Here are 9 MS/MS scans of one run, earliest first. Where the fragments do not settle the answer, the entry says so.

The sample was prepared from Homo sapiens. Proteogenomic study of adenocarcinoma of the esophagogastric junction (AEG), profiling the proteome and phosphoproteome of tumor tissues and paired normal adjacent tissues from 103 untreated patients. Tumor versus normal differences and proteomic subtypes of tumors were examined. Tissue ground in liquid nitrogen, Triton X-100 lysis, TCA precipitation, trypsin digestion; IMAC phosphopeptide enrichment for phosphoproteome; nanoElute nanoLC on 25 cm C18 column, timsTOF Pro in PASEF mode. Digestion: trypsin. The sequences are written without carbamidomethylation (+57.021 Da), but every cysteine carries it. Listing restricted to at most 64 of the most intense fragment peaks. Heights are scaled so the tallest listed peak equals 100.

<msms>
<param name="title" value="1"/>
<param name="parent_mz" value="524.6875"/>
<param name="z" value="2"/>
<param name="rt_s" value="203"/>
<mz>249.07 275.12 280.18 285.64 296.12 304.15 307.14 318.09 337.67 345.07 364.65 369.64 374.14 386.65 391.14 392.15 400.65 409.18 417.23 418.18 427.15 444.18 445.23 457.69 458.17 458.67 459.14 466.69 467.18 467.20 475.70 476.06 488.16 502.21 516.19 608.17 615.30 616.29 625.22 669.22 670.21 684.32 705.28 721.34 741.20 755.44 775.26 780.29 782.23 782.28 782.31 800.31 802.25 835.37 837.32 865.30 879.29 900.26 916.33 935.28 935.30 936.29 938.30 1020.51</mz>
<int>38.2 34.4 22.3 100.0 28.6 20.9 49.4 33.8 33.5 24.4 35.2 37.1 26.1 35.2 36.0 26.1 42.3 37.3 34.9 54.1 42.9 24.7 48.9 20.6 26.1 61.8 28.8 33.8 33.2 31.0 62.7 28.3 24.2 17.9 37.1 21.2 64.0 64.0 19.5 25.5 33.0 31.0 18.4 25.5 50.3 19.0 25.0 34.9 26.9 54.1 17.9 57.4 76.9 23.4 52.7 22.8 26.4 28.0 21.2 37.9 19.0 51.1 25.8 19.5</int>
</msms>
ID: IGHHS[Phospho]TSDD - favoured, 65%; alternatively IGHHSTS[Phospho]DD - outside chance, 25%; alternatively IGHHST[Phospho]SDD - outside chance, 10%
The doubt is over which residue is modified.
Annotated peaks for the leading candidate:
249.07	y2
741.20	y6
935.28	y8
445.23	b4
800.31	b7
400.65	b7 2+
458.17	b8 2+
318.09	y3-H2O
780.29	y7-H3PO4
837.32	y8-H3PO4
459.14	y8-H2O 2+
615.30	b6-H3PO4
782.28	b7-H2O
409.18	b8-H3PO4 2+
280.18	a3
417.23	a4
475.70	precursor-H3PO4 2+

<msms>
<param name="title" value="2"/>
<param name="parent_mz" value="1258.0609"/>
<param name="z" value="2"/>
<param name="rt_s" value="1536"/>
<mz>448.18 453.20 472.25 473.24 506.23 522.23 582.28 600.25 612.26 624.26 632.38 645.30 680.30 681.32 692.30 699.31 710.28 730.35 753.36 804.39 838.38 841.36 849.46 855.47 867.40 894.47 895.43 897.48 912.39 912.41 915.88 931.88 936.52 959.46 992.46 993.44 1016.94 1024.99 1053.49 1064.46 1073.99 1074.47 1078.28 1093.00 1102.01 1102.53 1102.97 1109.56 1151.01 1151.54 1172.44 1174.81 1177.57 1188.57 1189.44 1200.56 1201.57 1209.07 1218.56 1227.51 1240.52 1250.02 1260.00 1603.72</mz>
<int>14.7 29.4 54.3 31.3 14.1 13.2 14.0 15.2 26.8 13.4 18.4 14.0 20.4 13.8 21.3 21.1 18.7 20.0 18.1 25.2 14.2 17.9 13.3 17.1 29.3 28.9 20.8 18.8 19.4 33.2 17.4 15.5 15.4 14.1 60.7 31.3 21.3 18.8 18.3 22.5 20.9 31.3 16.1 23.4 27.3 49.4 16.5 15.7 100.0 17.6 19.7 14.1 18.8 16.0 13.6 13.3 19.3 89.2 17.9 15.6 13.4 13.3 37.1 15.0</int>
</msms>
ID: DVPGGGPSSSAPAGAEADGPKAS[Phospho]PEAR - probable, 90%
Formula: C100H160N31O43P
Annotated peaks:
472.25	y4
710.28	y6
838.38	y7
992.46	y9
1603.72	y16
1016.94	y21 2+
1073.99	y23 2+
1151.01	y25 2+
1200.56	y26 2+
841.36	b10
912.41	b11
894.47	y9-H3PO4
753.36	y16-H3PO4 2+
1024.99	y23-H3PO4 2+
1053.49	y24-H3PO4 2+
1102.01	y25-H3PO4 2+
1151.54	y26-H3PO4 2+
1209.07	precursor-H3PO4 2+

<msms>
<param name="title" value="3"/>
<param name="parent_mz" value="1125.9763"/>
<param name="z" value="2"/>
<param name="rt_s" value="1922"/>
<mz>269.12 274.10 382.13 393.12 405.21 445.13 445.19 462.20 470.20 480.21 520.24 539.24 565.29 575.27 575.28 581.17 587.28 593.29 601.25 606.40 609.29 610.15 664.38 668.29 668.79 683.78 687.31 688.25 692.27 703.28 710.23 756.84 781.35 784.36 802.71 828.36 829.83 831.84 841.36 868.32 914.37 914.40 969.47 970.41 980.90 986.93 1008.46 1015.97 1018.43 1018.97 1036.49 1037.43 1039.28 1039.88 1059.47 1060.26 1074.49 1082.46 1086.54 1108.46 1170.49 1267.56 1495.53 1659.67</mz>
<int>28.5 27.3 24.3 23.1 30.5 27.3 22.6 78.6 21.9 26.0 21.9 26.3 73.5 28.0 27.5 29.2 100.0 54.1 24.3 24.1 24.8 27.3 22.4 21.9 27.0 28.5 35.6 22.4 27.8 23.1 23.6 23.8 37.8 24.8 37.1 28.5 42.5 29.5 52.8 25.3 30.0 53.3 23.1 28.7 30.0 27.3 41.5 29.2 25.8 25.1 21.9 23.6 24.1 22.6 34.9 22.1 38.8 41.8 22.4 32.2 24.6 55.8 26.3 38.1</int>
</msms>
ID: YQSTIPQS[Phospho]PSPAPDDPEEGR - uncertain, 55%; alternatively YQSTIPQSPS[Phospho]PAPDDPEEGR - outside chance, 30%; alternatively another sequence or form - outside chance, 15%
The doubt is over which residue is modified.
Annotated peaks for the leading candidate:
587.28	y5
914.40	y8
829.83	y15 2+
480.21	b4
593.29	b5
1082.46	b9
668.29	y13-H3PO4 2+
462.20	b4-H2O
575.28	b5-H2O
565.29	a5
393.12	int. PQS[Phospho]
668.79	y13-H3PO4 2+ M+1

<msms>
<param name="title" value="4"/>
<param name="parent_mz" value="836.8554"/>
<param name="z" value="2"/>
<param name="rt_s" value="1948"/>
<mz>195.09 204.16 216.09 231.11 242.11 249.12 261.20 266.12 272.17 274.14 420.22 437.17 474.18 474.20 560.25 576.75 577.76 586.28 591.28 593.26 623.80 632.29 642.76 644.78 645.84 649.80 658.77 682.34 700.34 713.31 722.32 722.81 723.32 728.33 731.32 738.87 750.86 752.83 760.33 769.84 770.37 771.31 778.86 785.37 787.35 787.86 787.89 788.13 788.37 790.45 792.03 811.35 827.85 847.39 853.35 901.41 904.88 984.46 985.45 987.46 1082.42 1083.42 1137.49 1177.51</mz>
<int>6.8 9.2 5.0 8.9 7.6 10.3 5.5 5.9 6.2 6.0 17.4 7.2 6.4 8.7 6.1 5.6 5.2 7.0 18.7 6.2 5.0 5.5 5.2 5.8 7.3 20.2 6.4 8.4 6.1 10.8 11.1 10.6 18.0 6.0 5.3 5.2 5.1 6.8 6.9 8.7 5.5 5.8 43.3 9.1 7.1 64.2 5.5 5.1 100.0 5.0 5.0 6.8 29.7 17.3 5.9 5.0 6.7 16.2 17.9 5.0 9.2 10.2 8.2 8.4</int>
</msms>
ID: EFSQVHGSVS[Phospho]DCKL - uncertain, 45%; alternatively EFSQVHGS[Phospho]VSDCKL - outside chance, 35%; alternatively another sequence or form - outside chance, 20%
The doubt is over which residue is modified.
Annotated peaks for the leading candidate:
420.22	y3
1082.42	y9
591.28	b5
728.33	b6
771.31	b13 2+
847.39	y8-H3PO4
984.46	y9-H3PO4
649.80	y12-H3PO4 2+
474.20	b4-H2O
722.32	b13-H3PO4 2+
249.12	a2
700.34	a6
787.86	precursor-H3PO4 2+
827.85	precursor-H2O 2+
788.37	precursor-H3PO4 2+ M+1
985.45	y9-H3PO4 M+1
1083.42	y9 M+1

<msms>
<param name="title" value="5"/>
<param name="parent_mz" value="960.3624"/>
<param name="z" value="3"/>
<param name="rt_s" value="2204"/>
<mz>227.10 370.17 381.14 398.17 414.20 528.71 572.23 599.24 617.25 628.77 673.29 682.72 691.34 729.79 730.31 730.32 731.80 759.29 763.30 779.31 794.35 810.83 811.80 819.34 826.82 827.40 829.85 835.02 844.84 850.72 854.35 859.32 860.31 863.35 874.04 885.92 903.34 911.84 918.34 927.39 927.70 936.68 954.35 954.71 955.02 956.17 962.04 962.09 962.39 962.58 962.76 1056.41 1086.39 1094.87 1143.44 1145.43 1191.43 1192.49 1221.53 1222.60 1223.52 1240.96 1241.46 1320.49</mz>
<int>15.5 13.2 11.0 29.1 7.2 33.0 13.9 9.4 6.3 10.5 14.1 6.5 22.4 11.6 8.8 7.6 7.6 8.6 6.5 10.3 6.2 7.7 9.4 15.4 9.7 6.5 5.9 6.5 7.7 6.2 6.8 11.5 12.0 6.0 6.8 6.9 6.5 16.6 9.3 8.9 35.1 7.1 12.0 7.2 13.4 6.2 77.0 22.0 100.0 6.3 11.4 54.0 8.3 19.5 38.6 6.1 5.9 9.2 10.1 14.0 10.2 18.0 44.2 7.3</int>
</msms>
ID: GNPEPPVS[Phospho]GEM[Oxidation]DDNSLSPEACYECK selected as M+1 - uncertain, 45%; alternatively GNPEPPVSGEM[Oxidation]DDN[Deamidated]S[Phospho]LSPEACYECK - outside chance, 30%; alternatively GNPEPPVSGEM[Oxidation]DDNS[Phospho]LSPEACYECK selected as M+1 - outside chance, 10%
Annotated peaks for the leading candidate:
599.24	y4
759.29	y5
1056.41	y8
528.71	y8 2+
1143.44	y9
572.23	y9 2+
628.77	y10 2+
1240.96	y21 2+
398.17	b4
691.34	b7
1191.43	b11
381.14	b4-NH3
370.17	a4
927.39	precursor-H3PO4 3+
954.35	precursor-NH3 3+
1241.46	y21 2+ M+1

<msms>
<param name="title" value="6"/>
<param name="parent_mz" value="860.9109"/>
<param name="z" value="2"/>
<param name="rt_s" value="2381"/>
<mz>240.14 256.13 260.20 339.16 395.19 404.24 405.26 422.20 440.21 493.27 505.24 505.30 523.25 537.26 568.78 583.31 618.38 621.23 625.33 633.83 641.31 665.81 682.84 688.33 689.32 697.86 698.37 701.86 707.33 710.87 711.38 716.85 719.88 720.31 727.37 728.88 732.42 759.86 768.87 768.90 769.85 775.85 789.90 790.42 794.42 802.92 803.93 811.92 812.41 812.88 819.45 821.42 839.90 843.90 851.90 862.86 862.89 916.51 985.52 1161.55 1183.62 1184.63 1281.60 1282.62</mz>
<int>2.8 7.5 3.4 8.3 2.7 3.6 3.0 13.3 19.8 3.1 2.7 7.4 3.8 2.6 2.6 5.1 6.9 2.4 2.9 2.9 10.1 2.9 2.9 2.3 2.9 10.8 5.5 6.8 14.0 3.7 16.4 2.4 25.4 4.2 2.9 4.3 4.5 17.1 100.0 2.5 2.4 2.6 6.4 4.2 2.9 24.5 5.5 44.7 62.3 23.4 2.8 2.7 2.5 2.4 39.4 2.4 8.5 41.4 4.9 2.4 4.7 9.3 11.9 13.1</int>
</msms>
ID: PSPGTPTS[Phospho]PSNLTSGLK - secure, 98%
Formula: C70H118N19O29P
Annotated peaks:
260.20	y2
505.30	y5
618.38	y6
732.42	y7
819.45	y8
916.51	y9
1281.60	y12
641.31	y12 2+
768.87	y15 2+
339.16	b4
440.21	b5
985.52	y10-H3PO4
493.27	y10-H3PO4 2+
1183.62	y12-H3PO4
719.88	y15-H3PO4 2+
759.86	y15-H2O 2+
422.20	b5-H2O
707.33	b8-H3PO4
811.92	precursor-H3PO4 2+
851.90	precursor-H2O 2+
256.13	int. PGT

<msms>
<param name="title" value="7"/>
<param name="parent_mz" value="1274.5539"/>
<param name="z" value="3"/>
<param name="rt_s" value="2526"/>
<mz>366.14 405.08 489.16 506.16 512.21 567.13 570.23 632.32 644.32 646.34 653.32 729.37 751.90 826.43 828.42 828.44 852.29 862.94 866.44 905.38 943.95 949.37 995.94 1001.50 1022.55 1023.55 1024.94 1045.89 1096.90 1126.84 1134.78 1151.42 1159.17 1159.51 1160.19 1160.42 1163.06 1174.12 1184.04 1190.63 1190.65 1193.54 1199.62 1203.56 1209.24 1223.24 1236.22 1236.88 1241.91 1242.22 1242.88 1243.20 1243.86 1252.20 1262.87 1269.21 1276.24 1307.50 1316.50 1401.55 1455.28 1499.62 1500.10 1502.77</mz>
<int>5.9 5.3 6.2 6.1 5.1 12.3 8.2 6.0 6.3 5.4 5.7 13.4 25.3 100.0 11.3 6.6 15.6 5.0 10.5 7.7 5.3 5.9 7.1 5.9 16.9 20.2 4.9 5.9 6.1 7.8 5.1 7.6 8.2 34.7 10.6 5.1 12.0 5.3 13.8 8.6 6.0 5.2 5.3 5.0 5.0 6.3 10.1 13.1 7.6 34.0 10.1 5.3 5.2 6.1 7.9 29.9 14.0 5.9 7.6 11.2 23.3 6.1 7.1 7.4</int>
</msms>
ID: MSQPGS[Phospho]PS[Phospho]PKTPTPST[Phospho]PGDTQPNTPAPVPPAEDGIK - outside chance, 10%; alternatively MSQPGS[Phospho]PS[Phospho]PKTPT[Phospho]PSTPGDTQPNTPAPVPPAEDGIK - outside chance, 5%; alternatively MSQPGS[Phospho]PSPKT[Phospho]PTPST[Phospho]PGDTQPNTPAPVPPAEDGIK - outside chance, 5%; alternatively MSQPGS[Phospho]PSPKTPT[Phospho]PST[Phospho]PGDTQPNTPAPVPPAEDGIK - outside chance, 5%; alternatively another sequence or form - favoured, 75%
The doubt is over which residue is modified.
Annotated peaks for the leading candidate:
632.32	y6
729.37	y7
826.43	y8
1022.55	y10
1190.65	y12
646.34	y13 2+
1502.77	y15
751.90	y15 2+
866.44	y17 2+
1159.17	y33 3+
1045.89	b19 2+
1160.42	b21 2+
1316.50	b24 2+
943.95	y19-NH3 2+
570.23	b6-H3PO4
1151.42	b21-H2O 2+
1307.50	b24-H2O 2+
1241.91	precursor-H3PO4 3+
1023.55	y10 M+1

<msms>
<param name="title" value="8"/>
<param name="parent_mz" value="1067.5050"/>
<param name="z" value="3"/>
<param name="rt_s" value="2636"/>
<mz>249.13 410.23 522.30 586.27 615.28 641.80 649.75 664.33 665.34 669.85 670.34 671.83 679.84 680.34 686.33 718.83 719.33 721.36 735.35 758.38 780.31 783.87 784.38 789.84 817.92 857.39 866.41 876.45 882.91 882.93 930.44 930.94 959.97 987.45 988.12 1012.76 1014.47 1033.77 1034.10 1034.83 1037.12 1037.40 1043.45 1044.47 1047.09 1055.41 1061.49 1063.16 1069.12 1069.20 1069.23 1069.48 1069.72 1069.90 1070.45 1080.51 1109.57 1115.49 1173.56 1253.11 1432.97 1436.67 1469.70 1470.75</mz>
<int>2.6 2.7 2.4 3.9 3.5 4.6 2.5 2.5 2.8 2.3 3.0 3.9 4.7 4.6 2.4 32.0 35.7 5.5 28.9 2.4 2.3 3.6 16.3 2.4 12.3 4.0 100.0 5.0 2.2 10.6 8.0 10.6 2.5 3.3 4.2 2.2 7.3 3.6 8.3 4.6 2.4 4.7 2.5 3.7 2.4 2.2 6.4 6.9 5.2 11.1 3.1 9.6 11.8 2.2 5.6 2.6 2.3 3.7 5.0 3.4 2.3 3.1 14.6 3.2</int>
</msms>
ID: AAVPTSHPPEDAPAQPPTPGPAAS[Phospho]PEQLSFR - probable, 90%
Formula: C138H211N38O48P
Annotated peaks:
522.30	y4
876.45	y7
1043.45	y8
641.80	y11 2+
1436.67	y13
718.83	y13 2+
866.41	y16 2+
930.44	y17 2+
1014.47	y19 2+
664.33	b7
1173.56	b12
1469.70	b15
735.35	b15 2+
783.87	b16 2+
882.93	b18 2+
959.97	b20 2+
669.85	y13-H3PO4 2+
857.39	y16-H2O 2+
1034.83	precursor-H3PO4 3+
1061.49	precursor-H2O 3+
670.34	y13-H3PO4 2+ M+1
719.33	y13 2+ M+1
930.94	y17 2+ M+1

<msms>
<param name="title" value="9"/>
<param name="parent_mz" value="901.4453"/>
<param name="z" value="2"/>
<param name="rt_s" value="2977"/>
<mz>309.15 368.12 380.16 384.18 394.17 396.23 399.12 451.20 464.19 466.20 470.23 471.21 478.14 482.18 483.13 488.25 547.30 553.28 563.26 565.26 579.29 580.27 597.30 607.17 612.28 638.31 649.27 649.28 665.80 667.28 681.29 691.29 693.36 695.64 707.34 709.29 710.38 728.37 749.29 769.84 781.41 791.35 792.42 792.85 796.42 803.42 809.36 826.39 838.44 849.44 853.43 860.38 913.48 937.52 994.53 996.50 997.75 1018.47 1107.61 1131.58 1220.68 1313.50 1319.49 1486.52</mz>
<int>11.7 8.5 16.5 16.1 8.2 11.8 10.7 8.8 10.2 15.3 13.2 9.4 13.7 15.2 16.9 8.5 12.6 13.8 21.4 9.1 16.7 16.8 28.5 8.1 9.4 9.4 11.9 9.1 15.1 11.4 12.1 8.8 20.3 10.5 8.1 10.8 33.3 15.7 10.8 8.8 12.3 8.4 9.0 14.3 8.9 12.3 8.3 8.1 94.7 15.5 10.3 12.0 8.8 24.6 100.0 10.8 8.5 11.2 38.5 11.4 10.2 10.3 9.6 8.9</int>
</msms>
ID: VNNS[Phospho]SLIGVGYTQTLR - uncertain, 55%; alternatively VNNSS[Phospho]LIGVGYTQTLR - outside chance, 35%
The doubt is over which residue is modified.
Annotated peaks for the leading candidate:
781.41	y6
838.44	y7
937.52	y8
994.53	y9
1107.61	y10
1220.68	y11
478.14	b4-NH3
597.30	b6-H3PO4
710.38	b7-H3PO4
791.35	b7-NH3
368.12	int. S[Phospho]SL